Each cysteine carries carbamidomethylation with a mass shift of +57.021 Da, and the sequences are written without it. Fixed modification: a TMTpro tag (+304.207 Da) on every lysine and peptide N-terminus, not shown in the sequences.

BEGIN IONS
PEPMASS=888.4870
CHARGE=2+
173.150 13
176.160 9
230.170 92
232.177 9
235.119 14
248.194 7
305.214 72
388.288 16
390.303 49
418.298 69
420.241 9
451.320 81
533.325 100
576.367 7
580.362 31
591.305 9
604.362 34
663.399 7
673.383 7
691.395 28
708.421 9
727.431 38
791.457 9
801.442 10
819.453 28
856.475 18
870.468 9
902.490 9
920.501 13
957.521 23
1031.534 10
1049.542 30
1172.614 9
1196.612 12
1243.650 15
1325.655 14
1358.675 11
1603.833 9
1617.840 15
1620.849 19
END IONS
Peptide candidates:
#1 IDASQTEFEK: 99%
Formula: C66[13C]14H128N14[15N]4O26; Calculated mass: 1774.9598 Da; Bonds covered: 9 of 9; Protein: Protein transport protein Sec31A (SEC31A, O94979); Residues: 462-471; Organism: Homo sapiens; Order not shown by the fragments: none
Marked peaks: 451.32 is y1 | 580.36 is y2 | 727.43 is y3 | 856.48 is y4 | 957.52 is y5 | 1172.61 is y7 | 1243.65 is y8 | 1358.68 is y9 | 418.30 is b1 | 533.33 is b2 | 604.36 is b3 | 691.40 is b4 | 819.45 is b5 | 920.50 is b6 | 1049.54 is b7 | 1196.61 is b8 | 1325.66 is b9 | 673.38 is b4-H2O | 801.44 is b5-H2O | 902.49 is b6-H2O | 1031.53 is b7-H2O | 390.30 is a1 | 576.37 is a3 | 663.40 is a4 | 791.46 is a5 | 305.21 is intact tag

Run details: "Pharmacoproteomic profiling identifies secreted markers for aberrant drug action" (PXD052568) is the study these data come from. Organism(s): Homo sapiens. Experimental condition: strain: HepaRG. Digestion enzyme: trypsin.